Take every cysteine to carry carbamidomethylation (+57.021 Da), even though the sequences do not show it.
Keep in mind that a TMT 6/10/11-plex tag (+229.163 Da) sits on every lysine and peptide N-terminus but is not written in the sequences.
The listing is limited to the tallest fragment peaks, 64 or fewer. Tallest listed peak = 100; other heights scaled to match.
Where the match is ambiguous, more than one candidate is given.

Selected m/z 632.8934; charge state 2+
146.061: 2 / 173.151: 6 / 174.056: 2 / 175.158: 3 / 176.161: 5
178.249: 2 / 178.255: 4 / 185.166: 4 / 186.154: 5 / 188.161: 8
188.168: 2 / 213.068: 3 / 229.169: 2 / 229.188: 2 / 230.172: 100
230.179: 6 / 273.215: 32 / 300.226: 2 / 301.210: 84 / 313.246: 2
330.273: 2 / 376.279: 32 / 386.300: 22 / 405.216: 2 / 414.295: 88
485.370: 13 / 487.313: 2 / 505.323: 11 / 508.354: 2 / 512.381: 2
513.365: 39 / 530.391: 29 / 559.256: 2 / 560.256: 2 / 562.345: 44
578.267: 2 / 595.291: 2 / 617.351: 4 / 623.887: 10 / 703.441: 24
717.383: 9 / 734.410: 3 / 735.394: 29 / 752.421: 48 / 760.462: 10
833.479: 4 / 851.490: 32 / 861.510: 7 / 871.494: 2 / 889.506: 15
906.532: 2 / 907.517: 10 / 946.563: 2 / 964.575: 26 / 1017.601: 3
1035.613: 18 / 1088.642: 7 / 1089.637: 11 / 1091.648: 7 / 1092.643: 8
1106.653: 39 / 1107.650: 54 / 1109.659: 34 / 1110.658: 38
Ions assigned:
tag ion: 230.17
b2: 414.30
b1: 301.21
y4: 752.42
y3: 562.35
b3: 513.37
a1: 273.22
y1: 376.28
y5: 851.49
y4-NH3: 735.39
y6: 964.58
b4: 703.44
a2: 386.30
b6: 889.51
a3: 485.37
y2: 505.32
b5: 760.46
precursor-H2O(2+): 623.89
a6: 861.51
y5-H2O: 833.48
y4-H2O: 734.41
y6-H2O: 946.56
b6-H2O: 871.49
y2-H2O: 487.31
Sequence: ALVW(kyn)GEK
Assignment confidence: probable
PTMs: oxidation to kynurenine on W4 | Formula: C53[13C]8H99N11[15N]2O15 | Monoisotopic mass: 1263.7593 Da | Backbone bonds with an ion: 6 of 6 | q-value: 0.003 | From protein: Rubredoxin-type Fe(Cys)4 protein (Dhaf_2234, B8FSQ6) | Residues: 155-161 | Organism: Desulfitobacterium hafniense | Precursor neutral mass: 1263.772 Da

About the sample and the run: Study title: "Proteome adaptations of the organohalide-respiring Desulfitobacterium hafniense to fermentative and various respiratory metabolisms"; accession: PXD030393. Sample organism: Desulfitobacterium hafniense DCB-2. The enzyme used for digestion was trypsin. The measurements used Orbitrap Fusion Lumos as the mass spectrometer and HCD for fragmentation.